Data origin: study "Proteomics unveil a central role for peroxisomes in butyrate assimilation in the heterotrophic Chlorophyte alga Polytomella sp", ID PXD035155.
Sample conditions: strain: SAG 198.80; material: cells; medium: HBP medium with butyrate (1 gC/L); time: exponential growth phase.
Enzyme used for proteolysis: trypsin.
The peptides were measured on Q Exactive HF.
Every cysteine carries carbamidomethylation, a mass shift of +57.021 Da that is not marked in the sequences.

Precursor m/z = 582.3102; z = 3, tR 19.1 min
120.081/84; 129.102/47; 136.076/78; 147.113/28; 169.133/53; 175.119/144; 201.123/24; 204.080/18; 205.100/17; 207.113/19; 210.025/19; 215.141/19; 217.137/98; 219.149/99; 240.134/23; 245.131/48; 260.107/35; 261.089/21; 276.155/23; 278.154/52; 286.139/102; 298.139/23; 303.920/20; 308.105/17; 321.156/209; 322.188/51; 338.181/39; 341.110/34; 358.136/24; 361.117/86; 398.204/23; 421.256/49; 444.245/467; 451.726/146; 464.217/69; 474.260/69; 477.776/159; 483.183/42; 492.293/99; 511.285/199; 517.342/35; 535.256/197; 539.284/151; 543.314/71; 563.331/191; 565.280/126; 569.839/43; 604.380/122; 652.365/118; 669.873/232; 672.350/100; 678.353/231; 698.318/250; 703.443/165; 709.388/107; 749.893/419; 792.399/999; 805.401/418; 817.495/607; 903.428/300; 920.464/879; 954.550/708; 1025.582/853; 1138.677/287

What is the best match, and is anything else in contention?
VFCAEIAHNVSTLKR (confidence 0.99)

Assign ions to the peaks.
175.119 is y1; 517.342 is y4; 604.380 is y5; 703.443 is y6; 817.495 is y7; 954.550 is y8; 477.776 is y8++; 1025.582 is y9; 1138.677 is y10; 569.839 is y10++; 669.873 is y12++; 749.893 is y13++; 219.149 is a2; 361.117 is internal-CAE; 120.081 is imm. F
Apparently also in the isolation window: IMQNDAAVFR/2 at m/z 582.80, with 245.131 is b2; 322.188 is y2; 421.256 is y3; 492.293 is y4; 563.331 is y5; 678.353 is y6; 792.399 is y7; 920.464 is y8